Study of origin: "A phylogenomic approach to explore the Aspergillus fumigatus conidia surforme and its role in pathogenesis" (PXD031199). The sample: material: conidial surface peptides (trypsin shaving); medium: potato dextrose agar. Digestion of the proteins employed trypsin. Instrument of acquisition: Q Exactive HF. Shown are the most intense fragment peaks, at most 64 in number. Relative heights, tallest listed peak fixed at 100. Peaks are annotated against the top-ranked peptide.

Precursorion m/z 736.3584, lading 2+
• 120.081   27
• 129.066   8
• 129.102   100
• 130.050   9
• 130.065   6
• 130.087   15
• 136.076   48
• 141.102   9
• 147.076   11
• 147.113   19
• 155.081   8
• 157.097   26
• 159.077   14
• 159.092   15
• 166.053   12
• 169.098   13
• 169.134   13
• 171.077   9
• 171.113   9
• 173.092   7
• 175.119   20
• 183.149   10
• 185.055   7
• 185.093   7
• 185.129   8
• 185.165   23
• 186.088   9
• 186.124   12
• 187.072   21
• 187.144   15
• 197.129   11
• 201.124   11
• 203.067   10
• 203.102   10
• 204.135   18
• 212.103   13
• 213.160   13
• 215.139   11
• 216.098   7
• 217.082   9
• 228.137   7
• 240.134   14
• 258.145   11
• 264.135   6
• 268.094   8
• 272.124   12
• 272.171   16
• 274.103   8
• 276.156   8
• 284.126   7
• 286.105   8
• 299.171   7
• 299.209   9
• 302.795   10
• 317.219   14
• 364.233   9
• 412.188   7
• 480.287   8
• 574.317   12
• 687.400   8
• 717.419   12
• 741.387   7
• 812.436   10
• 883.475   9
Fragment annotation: 147.113 -> y(1) | 204.135 -> y(2) | 317.219 -> y(3) | 480.287 -> y(4) | 741.387 -> y(6) | 812.436 -> y(7) | 883.475 -> y(8) | 157.097 -> b(2) | 272.124 -> b(3) | 130.087 -> y(1)-NH3 | 186.124 -> y(2)-H2O | 299.209 -> y(3)-H2O | 129.102 -> a(2) | 120.081 -> immonium F | 136.076 -> immonium Y
Possible sequences:
* GVDSTEAANFYLGK [0.99]
Calculated monoisotopic mass: 1470.6991 Da | Mass error: +2.2 ppm | Cleavages seen: 9 of 13 | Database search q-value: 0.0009 | Observed mass: 1470.702 Da | Peptide ends: one end was not made by the enzyme